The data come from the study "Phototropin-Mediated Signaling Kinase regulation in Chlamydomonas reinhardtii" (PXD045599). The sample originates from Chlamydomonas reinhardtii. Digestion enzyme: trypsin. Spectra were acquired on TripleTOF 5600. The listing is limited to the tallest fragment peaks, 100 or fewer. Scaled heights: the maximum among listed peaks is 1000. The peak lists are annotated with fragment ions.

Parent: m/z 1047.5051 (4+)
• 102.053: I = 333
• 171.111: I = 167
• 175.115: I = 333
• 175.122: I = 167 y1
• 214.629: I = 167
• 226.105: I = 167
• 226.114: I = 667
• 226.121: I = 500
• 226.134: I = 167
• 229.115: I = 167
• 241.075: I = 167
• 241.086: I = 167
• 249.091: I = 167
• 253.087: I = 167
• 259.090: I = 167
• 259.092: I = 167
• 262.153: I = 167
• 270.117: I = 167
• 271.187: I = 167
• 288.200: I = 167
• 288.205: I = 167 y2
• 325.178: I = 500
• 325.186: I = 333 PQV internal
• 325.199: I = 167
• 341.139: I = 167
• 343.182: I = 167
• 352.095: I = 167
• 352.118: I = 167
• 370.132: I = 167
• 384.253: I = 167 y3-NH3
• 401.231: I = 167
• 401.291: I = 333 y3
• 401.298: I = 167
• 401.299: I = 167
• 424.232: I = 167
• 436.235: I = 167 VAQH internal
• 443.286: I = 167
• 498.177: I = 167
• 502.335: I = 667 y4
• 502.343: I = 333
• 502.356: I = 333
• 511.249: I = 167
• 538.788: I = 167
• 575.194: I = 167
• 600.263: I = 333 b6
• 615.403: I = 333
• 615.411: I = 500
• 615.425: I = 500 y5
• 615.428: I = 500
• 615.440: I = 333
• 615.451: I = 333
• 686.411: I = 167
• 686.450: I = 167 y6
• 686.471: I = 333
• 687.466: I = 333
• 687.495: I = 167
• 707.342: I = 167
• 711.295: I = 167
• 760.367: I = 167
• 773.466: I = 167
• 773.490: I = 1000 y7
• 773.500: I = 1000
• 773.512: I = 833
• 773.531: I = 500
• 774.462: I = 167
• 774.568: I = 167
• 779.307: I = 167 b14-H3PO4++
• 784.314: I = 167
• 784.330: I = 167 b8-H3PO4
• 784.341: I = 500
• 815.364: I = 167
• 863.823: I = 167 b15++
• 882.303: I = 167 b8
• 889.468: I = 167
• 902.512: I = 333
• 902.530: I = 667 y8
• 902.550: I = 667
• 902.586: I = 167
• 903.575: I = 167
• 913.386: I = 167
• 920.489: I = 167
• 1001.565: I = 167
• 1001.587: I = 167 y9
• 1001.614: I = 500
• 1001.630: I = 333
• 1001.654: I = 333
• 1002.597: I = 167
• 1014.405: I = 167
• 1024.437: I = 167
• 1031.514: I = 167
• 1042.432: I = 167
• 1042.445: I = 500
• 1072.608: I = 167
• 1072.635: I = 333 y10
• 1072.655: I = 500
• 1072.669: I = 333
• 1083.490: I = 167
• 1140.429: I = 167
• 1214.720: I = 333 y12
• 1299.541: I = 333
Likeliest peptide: GREGAES[Phospho]DEEQEEEADPQVVAQHEAATAAAVESALTLIR
Reliability: very likely
Close rivals: n/a
Formula: C169H273N50O72P
Theoretical neutral mass: 4185.8975 Da
Mass error: +22.4 ppm
Matched intensity: 22%
Bond coverage: 14 of 38
From protein: TROVE domain-containing protein (CHLRE_17g726850v5, A0A2K3CQP7)
Organism: Chlamydomonas reinhardtii
Order not fixed by the main ion series: G1-E6, S7-D8, E9-A15, D16-T27